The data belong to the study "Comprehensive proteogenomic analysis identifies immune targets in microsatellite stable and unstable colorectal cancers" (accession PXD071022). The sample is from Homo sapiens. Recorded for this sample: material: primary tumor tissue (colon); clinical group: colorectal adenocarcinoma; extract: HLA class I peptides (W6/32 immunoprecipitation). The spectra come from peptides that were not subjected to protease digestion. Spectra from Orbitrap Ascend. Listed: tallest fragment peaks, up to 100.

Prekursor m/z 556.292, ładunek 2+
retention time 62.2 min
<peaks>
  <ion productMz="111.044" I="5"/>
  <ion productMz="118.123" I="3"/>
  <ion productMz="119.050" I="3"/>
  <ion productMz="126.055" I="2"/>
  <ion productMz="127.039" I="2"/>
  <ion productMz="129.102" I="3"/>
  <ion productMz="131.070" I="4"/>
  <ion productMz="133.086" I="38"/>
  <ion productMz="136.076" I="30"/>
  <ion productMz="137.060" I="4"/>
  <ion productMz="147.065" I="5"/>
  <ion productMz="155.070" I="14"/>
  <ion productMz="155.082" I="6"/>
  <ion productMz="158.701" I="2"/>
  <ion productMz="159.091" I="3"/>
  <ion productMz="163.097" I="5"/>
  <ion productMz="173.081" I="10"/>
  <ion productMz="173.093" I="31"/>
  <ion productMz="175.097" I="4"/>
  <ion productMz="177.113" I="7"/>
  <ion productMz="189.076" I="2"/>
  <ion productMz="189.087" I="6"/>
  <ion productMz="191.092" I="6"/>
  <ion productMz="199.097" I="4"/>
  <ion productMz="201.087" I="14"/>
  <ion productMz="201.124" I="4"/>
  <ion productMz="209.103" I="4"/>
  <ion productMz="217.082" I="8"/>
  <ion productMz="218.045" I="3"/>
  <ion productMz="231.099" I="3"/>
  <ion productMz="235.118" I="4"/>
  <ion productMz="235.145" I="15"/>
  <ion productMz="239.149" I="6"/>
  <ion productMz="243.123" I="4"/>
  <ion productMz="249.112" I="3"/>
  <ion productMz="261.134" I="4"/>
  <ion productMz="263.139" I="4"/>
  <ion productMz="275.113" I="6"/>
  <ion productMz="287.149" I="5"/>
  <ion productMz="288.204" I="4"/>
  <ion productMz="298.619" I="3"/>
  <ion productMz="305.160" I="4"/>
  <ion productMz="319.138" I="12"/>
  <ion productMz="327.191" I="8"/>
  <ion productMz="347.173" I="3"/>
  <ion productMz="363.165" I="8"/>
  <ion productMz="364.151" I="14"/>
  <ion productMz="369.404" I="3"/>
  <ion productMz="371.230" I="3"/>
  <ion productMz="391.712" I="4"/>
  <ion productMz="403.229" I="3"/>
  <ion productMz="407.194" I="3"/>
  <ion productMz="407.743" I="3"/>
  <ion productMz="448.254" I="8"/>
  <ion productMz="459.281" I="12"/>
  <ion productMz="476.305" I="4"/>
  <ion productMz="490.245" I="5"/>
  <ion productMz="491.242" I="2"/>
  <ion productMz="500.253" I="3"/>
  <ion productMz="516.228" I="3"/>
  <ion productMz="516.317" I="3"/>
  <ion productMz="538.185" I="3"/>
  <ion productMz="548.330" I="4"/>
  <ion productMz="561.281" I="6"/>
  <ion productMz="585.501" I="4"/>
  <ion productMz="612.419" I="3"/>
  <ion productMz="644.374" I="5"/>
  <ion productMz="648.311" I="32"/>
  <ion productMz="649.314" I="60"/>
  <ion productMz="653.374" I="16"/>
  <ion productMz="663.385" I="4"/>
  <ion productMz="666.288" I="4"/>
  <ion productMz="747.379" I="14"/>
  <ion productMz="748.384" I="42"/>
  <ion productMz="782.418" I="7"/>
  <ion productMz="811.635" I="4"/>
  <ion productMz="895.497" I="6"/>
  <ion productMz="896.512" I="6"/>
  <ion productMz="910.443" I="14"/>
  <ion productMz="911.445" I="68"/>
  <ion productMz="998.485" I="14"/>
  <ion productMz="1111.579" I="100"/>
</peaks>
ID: SELEHLDRL (90%)
Chemical formula: C47H78N14O17 | Theoretical neutral mass: 1110.5669 Da | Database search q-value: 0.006 | Source protein: TGF-beta receptor type-2 (TGFBR2, P37173) | Location: 539-547 | Protein's organism: Homo sapiens | Observed mass: 1110.569 Da | Order not fixed by the main ion series: S1-E2, R8-L9
Peaks accounted for: prec = 1111.58 | y5 = 653.37 | b2 = 217.08 | y7 2+ = 448.25 | y5 2+ = 327.19 | y6 = 782.42 | y7 = 895.50 | a2 = 189.09 | y6 2+ = 391.71 | y2 = 288.20 | y3 = 403.23 | y4 = 516.32
Probable second peptide in the scan: AEYVSAREW (2+), giving b2 = 201.09 | b3 = 364.15 | y3 = 490.25 | y4 = 561.28 | y5 = 648.31 | y6 = 747.38 | y7 = 910.44